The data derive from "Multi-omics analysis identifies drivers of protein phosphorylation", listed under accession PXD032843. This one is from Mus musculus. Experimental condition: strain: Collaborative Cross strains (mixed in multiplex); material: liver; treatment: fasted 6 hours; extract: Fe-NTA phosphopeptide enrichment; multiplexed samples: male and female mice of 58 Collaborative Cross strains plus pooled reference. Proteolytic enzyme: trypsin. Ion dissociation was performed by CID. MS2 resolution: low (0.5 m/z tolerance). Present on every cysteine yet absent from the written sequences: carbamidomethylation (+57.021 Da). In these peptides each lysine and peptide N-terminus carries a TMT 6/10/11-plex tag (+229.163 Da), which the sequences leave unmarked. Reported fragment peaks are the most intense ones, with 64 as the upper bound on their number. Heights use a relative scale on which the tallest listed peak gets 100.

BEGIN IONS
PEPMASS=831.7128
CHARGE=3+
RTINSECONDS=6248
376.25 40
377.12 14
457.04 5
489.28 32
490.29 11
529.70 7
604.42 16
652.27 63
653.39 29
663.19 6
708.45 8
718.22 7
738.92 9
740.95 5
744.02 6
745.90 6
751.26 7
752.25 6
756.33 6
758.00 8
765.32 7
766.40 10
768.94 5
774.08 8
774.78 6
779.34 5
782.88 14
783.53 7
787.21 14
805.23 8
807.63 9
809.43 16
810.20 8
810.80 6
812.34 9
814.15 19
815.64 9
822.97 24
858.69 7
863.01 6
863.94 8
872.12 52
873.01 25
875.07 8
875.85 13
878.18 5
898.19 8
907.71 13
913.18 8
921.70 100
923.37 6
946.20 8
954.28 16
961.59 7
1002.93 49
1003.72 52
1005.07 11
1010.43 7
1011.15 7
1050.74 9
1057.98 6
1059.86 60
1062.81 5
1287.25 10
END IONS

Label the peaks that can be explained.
[(376.25, "y1"), (377.12, "y1 isotope"), (489.28, "y2"), (490.29, "y2 isotope"), (604.42, "y8++"), (652.27, "y3"), (653.39, "y3 isotope"), (751.26, "y4"), (765.32, "b11-H3PO4++"), (805.23, "b11-H2O++"), (814.15, "b11++"), (822.97, "b12-H3PO4++"), (872.12, "b12++"), (875.85, "y12++"), (921.70, "b13++"), (954.28, "b14-H3PO4++"), (1002.93, "b14++"), (1010.43, "b15-H3PO4++"), (1059.86, "b15++")]

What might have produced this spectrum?
SYTYMES[Phospho]DPEDDVYLK
Probability: 0.85
Other contenders: SYT[Phospho]YMESDPEDDVYLK, 0.10; S[Phospho]YTYMESDPEDDVYLK, 0.05
Positional isomers that this scan does not fully resolve.

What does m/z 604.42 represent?
The peak at m/z 604.42 belongs to y8++, i.e. the last 8 residues (PEDDVYLK), charge 2+.